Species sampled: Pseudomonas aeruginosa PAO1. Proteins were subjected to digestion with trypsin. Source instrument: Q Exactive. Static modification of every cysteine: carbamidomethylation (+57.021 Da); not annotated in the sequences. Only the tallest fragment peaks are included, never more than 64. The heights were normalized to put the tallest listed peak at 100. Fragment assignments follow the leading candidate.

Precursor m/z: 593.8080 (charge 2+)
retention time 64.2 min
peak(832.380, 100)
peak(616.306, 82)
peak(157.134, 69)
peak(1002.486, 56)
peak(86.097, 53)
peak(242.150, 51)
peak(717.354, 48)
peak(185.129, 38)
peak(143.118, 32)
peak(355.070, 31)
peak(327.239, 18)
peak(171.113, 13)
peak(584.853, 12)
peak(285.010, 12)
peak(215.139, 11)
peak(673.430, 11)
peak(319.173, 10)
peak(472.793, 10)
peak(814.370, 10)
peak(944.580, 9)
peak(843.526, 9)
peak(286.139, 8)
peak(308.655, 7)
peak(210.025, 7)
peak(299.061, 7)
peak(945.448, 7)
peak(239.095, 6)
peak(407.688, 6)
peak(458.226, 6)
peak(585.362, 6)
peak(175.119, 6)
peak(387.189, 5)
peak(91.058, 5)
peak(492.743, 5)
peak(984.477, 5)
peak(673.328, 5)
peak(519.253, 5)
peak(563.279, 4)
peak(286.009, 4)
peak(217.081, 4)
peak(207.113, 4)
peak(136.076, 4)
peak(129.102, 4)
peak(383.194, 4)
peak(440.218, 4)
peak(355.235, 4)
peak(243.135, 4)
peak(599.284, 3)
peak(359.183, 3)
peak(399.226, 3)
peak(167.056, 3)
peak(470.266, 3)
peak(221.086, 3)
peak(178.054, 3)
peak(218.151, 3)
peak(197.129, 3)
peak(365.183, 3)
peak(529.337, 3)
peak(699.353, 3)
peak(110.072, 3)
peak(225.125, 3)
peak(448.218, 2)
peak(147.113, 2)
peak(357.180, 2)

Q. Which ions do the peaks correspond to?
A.
* 832.380 = y8
* 616.306 = y6
* 157.134 = a2
* 1002.486 = y10
* 86.097 = immonium L/I
* 242.150 = b3
* 717.354 = y7
* 185.129 = b2
* 143.118 = internal LG-28
* 327.239 = a4
* 171.113 = internal LG
* 319.173 = y3
* 814.370 = y8-18
* 286.139 = internal GID
* 308.655 = y6(2+)
* 407.688 = y8-18(2+)
* 175.119 = y1
* 387.189 = internal GIDT
* 492.743 = y10-18(2+)
* 984.477 = y10-18
* 519.253 = y5
* 217.081 = internal DT
* 355.235 = b4
* 599.284 = y6-17
* 359.183 = y7(2+)
* 399.226 = internal LGID
* 470.266 = b5
* 448.218 = y4

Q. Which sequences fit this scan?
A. ALGIDTPAESGR 99%

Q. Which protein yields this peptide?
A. Folate-binding protein (PA0759, Q9I5H0), residues 116 to 127.

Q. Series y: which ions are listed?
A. y1, y3, y4, y5, y6, y7, y8 and y10.

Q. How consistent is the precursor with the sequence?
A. The calculated m/z comes out at 593.8068, for an error of +2.1 ppm.